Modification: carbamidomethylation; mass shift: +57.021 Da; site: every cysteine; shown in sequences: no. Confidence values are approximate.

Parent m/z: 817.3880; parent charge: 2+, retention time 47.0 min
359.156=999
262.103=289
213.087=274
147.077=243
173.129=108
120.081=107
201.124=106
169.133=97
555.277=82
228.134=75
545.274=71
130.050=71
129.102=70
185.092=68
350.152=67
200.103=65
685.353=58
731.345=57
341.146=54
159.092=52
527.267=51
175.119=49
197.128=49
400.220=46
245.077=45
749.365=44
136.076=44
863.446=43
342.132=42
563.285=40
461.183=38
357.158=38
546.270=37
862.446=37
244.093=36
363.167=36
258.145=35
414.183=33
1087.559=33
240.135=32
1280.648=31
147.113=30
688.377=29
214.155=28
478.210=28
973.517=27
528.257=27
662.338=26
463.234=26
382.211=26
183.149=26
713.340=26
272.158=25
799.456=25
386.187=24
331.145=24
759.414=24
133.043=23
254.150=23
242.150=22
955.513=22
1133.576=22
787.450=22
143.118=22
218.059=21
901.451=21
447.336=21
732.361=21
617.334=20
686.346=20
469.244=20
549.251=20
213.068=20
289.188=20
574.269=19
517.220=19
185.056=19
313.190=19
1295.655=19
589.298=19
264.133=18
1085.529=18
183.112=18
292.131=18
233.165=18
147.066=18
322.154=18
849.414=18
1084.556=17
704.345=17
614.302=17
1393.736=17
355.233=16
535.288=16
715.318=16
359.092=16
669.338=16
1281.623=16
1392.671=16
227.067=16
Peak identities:
130.050,y1-17
133.043,immonium C(cam)
136.076,immonium Y
147.077,y1
159.092,immonium W
169.133,internal PV-28
173.129,a2
183.112,b2-18
185.092,internal PD-28
197.128,internal PV
200.103,internal AQ
201.124,b2
213.087,internal PD
218.059,internal GC
244.093,y2-18
245.077,y2-17
254.150,b3-18
262.103,y2
264.133,internal QY-28
272.158,b3
292.131,internal QY
313.190,internal IAQ
322.154,internal YW-28
331.145,internal LGC
341.146,y3-18
342.132,y3-17
350.152,internal YW
357.158,internal CPV
359.156,y3
363.167,internal AQY
382.211,b4-18
400.220,b4
414.183,internal GCPV
463.234,internal YWL
478.210,internal QYW
517.220,internal WLGC
535.288,a5
545.274,b5-18
555.277,y5
563.285,b5
731.345,b6-18
749.365,b6
862.446,b7
901.451,b8-18
Best hit: SIAQYWLGCPVPDQ
Certainty: very high, 99%
Theoretical neutral mass: 1632.7606 Da; Error: +0.5 ppm; Bonds covered: 10 of 13; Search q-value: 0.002; Observed mass: 1632.761 Da; Stretches of unproven order: S1-I2, G8-C9, P10-V11

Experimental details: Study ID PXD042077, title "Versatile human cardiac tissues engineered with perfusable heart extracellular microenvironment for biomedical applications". Taxon: Sus scrofa domesticus. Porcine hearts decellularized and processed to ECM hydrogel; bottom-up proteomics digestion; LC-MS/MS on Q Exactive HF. Conditions of this sample: material: decellularized heart extracellular matrix hydrogel. Digestion enzyme: trypsin. Precursors were fragmented using HCD; instrument: Q Exactive HF.